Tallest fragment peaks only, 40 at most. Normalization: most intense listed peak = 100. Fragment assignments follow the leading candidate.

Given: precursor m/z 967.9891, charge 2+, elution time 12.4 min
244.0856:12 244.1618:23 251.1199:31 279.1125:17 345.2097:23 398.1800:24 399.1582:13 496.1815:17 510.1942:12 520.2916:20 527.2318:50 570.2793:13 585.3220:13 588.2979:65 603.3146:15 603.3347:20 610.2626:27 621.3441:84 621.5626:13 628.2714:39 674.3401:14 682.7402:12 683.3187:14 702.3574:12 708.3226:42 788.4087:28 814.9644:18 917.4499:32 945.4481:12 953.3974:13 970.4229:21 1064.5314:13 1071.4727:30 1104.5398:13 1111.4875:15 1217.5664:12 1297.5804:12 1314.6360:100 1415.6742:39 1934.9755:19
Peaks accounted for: 244.1618 = y2, 345.2097 = y3, 588.2979 = y5, 788.4087 = y7, 917.4499 = y8, 1217.5664 = y10, 1314.6360 = y11, 1415.6742 = y12, 279.1125 = b2, 520.2916 = b4, 621.3441 = b5, 674.3401 = b11 2+, 570.2793 = y5-H2O, 1297.5804 = y11-NH3, 603.3347 = b5-H2O, 251.1199 = a2, 398.1800 = int(PNW), 628.2714 = int(PNWET)
Possible peptides:
  MFLKTPNWETVNETPK 0.99
Modifications: none; Precursor error: +1.5 ppm; Bonds covered: 9 of 15; Protein: Protein SRL3 (SRL3, P36167); Location: 1-16; Organism: Saccharomyces cerevisiae; Measured neutral mass: 1933.964 Da

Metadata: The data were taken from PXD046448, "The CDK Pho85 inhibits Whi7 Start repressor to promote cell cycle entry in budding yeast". The biological material was derived from Saccharomyces cerevisiae. Peptides were generated by digestion with trypsin.